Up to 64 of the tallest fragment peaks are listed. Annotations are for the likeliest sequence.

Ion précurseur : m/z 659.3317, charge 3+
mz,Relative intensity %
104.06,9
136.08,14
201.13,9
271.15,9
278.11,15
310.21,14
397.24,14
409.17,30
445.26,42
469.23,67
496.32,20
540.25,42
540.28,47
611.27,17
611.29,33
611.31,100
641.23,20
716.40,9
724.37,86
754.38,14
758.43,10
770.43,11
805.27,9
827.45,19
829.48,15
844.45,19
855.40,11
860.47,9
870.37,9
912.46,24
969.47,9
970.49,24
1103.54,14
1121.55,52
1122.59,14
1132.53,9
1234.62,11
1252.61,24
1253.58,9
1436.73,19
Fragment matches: 540.25: y4, 611.29: y5 +A, 724.37: y6 +L, 912.46: y8 +GM, 969.47: y9 +G, 1132.53: y10 +Y, 397.24: b4, 496.32: b5 +V, 844.45: b9, 1121.55: b12 +YGG, 1252.61: b13 +M, 1436.73: b15 +LA, 1103.54: b12-H2O, 278.11: int. YGG, 310.21: int. PVI
Assignment: SPVIVFGGSYGGMLAAYMR (99%)
PTMs: none
Formula: C90H138N22O24S2
Precursor mass error: +1.9 ppm
Matched intensity: 42%
Protein: Dipeptidyl peptidase 2 (D915_006213, A0A4E0RRJ1)
Residues: 160-178
Taxon: Fasciola hepatica
Neutral mass: 1974.973 Da
Order taken from the database: S1-I4, F6-S9, A16-R19

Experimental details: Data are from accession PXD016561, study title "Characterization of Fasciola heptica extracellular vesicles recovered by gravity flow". Organism of origin: Fasciola hepatica. Experimental condition: material: extracellular vesicles from excretory-secretory products; time: adult stage, 5 h culture; extract: gravity flow dialysis isolation. The proteins were cleaved with trypsin.